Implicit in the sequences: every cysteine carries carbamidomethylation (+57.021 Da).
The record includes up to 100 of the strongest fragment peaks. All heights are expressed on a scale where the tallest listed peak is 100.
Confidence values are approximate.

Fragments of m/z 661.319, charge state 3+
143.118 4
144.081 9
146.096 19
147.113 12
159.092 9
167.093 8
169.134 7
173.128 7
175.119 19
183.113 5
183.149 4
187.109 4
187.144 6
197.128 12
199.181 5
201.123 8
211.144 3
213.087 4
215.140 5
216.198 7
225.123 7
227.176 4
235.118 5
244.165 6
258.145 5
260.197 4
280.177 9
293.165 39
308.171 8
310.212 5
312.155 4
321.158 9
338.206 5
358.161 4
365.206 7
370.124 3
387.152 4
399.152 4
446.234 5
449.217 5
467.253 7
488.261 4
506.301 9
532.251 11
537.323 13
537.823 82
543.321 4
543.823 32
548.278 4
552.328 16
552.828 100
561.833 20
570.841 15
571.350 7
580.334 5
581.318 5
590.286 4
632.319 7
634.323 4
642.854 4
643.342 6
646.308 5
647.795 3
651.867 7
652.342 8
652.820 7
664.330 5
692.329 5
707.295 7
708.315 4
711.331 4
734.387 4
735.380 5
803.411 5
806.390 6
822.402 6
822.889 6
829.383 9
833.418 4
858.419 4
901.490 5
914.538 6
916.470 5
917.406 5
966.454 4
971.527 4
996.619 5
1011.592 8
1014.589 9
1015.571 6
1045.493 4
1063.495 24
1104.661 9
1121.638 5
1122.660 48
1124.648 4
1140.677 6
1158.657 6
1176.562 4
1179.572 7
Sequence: (+26.02)-FFQEEVIPHHTEWEK (70%)
Peak labels: 147.11: y1, 692.33: y5, 829.38: y6, 966.45: y7, 1063.50: y8, 532.25: y8^2, 1176.56: y9, 321.16: b2, 449.22: b3, 707.30: b5, 258.15: y2-H2O, 1045.49: y8-H2O, 822.40: y13-H2O^2, 822.89: y13-NH3^2, 146.10: a1, 293.17: a2, 159.09: immonium W

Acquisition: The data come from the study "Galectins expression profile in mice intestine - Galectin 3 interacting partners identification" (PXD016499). Organism(s): Mus musculus. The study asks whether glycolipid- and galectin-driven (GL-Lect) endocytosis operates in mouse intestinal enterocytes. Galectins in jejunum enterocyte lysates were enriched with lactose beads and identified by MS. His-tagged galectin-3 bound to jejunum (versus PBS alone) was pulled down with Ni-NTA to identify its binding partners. Conditions of this sample: strain: C57BL/6; material: jejunum enterocytes. Proteins were digested with trypsin. These are HCD spectra.